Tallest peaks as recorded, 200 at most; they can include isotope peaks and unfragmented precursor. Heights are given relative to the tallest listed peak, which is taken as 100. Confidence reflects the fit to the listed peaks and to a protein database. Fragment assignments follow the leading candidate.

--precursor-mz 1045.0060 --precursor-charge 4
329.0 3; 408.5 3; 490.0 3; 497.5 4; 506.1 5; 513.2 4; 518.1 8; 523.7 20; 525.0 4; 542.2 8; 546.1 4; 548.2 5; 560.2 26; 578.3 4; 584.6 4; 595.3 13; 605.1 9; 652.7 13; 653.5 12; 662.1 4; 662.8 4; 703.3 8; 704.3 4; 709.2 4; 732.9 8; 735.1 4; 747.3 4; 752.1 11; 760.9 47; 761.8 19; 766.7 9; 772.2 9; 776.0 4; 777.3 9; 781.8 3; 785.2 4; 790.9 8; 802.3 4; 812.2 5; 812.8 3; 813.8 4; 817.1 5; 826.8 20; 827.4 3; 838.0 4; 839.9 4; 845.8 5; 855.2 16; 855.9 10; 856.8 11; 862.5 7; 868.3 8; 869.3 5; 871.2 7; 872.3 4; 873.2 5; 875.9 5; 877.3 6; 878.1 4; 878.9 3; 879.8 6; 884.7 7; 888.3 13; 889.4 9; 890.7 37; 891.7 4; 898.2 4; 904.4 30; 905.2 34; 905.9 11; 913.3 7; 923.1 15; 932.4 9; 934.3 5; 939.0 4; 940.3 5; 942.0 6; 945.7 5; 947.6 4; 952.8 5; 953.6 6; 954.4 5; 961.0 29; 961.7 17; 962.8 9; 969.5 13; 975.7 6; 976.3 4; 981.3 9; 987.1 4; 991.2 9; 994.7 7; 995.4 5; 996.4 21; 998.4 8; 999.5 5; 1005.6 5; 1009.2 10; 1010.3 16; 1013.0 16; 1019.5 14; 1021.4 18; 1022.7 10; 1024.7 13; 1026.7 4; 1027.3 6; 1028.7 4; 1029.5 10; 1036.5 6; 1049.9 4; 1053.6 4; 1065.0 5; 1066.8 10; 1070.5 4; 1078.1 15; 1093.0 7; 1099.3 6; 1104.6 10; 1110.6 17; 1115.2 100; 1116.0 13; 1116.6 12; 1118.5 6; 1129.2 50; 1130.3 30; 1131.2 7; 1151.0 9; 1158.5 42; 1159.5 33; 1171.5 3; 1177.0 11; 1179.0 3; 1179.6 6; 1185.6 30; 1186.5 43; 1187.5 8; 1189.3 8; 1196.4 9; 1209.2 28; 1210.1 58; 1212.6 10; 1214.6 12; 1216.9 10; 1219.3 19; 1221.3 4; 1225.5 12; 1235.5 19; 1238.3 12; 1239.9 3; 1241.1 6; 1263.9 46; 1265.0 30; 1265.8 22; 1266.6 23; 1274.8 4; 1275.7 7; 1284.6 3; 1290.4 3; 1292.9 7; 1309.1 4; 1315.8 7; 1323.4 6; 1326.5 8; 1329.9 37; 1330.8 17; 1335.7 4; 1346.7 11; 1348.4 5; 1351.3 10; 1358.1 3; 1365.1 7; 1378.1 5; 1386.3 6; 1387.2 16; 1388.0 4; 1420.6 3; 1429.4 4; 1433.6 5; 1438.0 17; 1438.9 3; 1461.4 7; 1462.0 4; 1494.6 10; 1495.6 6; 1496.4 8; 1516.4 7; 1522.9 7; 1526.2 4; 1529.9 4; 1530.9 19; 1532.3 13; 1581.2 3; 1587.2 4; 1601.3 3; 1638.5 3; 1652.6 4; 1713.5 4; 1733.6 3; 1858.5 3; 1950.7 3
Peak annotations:
  1110.6 y9
  1129.2 y19(2+)
  1185.6 y20(2+) +L
  1235.5 y21(2+) +V
  1263.9 y22(2+) +G
  1387.2 y24(2+) +DM
  1494.6 y26(2+) +DT
  1219.3 y33(3+)
  868.3 b8
  981.3 b9 +L
  1118.5 b10 +H
  595.3 b11(2+) +A
  652.7 b12(2+) +D
  760.9 b14(2+) +TD
  855.2 b16(2+) +MG
  961.0 b18(2+) +VL
  1346.7 b25-H2O(2+)
  790.9 y20(3+) or y13(2+)
  904.4 b17(2+) or b25(3+)
  869.3 b8 M+1
Hits:
1. [+57.0215]-RPPDAGGC[+57.0215]LHADTDMGVLC[+57.0215]PTGC[+57.0215]TLQQTLLNQERPIK (confidence 0.20)
2. RPPD[+57.0215]AGGC[+57.0215]LHADTDMGVLC[+57.0215]PTGC[+57.0215]TLQQTLLNQERPIK (confidence 0.05)
Neutral mass: 4175.995 Da

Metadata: Proteins were digested with trypsin. These are CID spectra. Fragments were measured at unit resolution, so match them within 0.5 m/z.